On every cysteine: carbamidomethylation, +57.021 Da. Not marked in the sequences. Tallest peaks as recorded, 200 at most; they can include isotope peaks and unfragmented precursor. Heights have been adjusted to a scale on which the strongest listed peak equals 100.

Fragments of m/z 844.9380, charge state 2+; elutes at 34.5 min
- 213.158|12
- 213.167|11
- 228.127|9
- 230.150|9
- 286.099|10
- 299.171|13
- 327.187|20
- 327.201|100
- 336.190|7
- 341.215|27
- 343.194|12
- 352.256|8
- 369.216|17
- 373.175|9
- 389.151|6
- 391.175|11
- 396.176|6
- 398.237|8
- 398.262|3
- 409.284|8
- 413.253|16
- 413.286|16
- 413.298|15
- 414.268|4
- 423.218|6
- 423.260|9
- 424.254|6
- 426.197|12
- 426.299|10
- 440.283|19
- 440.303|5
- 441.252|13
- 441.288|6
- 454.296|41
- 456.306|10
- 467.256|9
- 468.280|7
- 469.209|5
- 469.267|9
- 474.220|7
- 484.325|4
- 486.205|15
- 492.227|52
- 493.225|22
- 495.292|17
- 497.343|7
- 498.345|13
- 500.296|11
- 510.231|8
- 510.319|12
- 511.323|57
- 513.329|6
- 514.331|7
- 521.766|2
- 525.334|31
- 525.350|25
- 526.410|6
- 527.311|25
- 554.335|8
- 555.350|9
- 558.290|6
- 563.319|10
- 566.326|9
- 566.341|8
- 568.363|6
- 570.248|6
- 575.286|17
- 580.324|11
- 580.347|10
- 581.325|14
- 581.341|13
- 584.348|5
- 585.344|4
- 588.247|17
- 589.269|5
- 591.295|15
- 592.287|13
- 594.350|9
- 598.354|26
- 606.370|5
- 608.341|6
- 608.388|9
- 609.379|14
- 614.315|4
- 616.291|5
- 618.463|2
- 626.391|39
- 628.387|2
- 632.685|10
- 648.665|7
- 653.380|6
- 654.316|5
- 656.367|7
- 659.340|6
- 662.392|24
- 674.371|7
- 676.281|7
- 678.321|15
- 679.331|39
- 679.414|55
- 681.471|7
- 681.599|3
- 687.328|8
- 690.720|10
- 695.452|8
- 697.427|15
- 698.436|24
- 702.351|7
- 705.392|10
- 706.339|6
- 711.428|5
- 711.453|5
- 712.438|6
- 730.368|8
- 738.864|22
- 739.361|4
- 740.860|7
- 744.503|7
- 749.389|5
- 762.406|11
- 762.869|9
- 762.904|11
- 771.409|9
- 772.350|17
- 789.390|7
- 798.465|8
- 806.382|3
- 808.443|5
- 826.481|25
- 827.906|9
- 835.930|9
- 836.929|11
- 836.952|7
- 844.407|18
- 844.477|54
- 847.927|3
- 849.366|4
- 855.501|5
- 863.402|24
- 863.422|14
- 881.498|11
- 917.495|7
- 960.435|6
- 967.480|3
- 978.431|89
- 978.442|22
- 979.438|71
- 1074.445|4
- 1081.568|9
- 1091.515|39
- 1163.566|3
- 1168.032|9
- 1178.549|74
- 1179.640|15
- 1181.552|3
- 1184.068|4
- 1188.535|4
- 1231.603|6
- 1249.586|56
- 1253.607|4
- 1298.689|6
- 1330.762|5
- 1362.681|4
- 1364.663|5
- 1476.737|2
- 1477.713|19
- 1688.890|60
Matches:
  VINIASIDGQSVTKDE	99%
Formula: C71H121N19O28
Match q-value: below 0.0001
Organism: Caulobacter vibrioides
Specificity: one end was not made by the enzyme
Matched peaks: 327.201 b3, 1178.549 y11, 511.323 b5, 1249.586 y12, 492.227 y4, 1091.515 y10, 341.215 int. INI, 598.354 b6, 863.402 y8, 738.864 y14^2+, 978.442 y9, 440.283 b4, 1179.640 b12-H2O, 678.321 y6, 591.295 y5, 581.325 b6-NH3, 299.171 int. NIA, 213.158 b2, 391.175 y3, 762.904 b15-H2O^2+ 13C, 762.406 b15-H2O^2+, 580.347 b6-H2O, 705.392 b14-NH3^2+, 423.260 b4-NH3, 771.409 b15^2+, 1081.568 b11-NH3, 373.175 y3-H2O, 835.930 prec-H2O^2+, 474.220 y4-H2O, 1298.689 b13, 441.288 b4 13C, 960.435 y9-H2O, 711.428 b7, 808.443 b8-H2O, 616.291 y12-H2O^2+, 1362.681 y13, 739.361 y14^2+ 13C, 806.382 y7, 1476.737 y14

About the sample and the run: Organism: Caulobacter vibrioides NA1000. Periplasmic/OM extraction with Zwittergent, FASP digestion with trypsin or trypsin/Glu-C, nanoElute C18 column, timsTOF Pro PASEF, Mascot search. Recorded for this sample: strain: NA1000; medium: PYE. The protein sample was treated with trypsin for digestion. The measurements were made on timsTOF Pro.